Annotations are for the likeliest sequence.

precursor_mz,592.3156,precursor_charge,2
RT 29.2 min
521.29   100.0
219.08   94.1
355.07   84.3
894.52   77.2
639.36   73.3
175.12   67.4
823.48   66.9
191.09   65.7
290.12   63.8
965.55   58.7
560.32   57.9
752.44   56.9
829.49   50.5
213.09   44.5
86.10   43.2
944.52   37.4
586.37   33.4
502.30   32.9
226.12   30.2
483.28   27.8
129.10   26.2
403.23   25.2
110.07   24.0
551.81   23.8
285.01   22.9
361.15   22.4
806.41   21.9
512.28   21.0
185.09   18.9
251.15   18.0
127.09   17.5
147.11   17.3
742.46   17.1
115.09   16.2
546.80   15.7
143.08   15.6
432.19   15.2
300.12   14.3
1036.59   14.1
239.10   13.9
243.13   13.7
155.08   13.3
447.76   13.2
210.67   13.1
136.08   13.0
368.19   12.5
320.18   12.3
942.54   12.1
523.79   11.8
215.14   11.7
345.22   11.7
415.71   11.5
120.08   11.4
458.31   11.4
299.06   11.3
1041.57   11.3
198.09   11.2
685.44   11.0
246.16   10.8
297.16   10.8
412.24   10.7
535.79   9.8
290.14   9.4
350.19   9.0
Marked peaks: 175.12 [y1 +R]; 290.14 [y2 +D]; 403.23 [y3 +L]; 502.30 [y4 +V]; 639.36 [y5 +H]; 320.18 [y5++]; 752.44 [y6 +L]; 823.48 [y7 +A]; 412.24 [y7++]; 894.52 [y8 +A]; 447.76 [y8++]; 965.55 [y9 +A]; 483.28 [y9++]; 1036.59 [y10 +A]; 219.08 [b2 +M(+15.99)A]; 290.12 [b3 +A]; 361.15 [b4 +A]; 432.19 [b5 +A]; 155.08 [b2-CH4SO]; 226.12 [b3-CH4SO]; 297.16 [b4-CH4SO]; 368.19 [b5-CH4SO]; 191.09 [a2]; 560.32 [prec-CH4SO++]; 115.09 [int(AA-CO)]; 143.08 [int(AA)]; 251.15 [int(LH)]; 86.10 [immonium L/I]; 110.07 [immonium H]
Sequences that fit:
#1 M(+15.99)AAAALHVLDR	99%
Theoretical neutral mass: 1182.6179 Da; Error: -1.1 ppm; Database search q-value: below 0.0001; Protein match: Carbamoyltransferase HypF homolog (hypF1, P45805); Residues: 171-181; Precursor neutral mass: 1182.617 Da; Stretches of unproven order: none

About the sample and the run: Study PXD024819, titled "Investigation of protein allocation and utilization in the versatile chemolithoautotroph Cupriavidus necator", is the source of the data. Taxonomy: Cupriavidus necator H16. Conditions of this sample: strain: H16 (DSM 428); genome: GCA_000009285.2; material: whole cells; setting: chemostat steady state; medium: minimal medium, ammonium limitation (fructose carbon source); dilution rate: 0.25 per hour. Proteolytic enzyme: trypsin. Fragmentation: HCD; instrument: Q Exactive HF.